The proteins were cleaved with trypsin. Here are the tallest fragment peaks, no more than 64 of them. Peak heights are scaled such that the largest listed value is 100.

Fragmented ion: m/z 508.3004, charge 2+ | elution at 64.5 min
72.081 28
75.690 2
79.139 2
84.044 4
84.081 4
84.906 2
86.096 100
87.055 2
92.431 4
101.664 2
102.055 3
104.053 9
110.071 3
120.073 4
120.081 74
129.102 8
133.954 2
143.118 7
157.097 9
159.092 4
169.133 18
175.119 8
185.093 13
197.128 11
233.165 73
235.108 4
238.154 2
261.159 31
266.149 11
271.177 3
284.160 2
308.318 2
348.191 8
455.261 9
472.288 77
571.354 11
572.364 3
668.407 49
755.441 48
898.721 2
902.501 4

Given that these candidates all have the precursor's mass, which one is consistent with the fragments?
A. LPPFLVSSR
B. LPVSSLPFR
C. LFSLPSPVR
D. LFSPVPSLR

LFSPVPSLR, labeled D. b and y ion matches: 3 for A, 2 for B, 6 for C and 8 for D.

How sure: 0.99
Assignments: 72.081 (V immonium), 86.096 (L/I immonium), 120.081 (F immonium), 157.097 (int(SP-28)), 169.133 (int(PV-28)), 175.119 (y1), 185.093 (int(SP)), 197.128 (int(PV)), 233.165 (a2), 235.108 (int(FS)), 261.159 (b2), 266.149 (int(SPV-18)), 271.177 (y2-17), 284.160 (int(SPV)), 348.191 (b3), 455.261 (y4-17), 472.288 (y4), 571.354 (y5), 572.364 (y5 iso1), 668.407 (y6), 755.441 (y7), 902.501 (y8)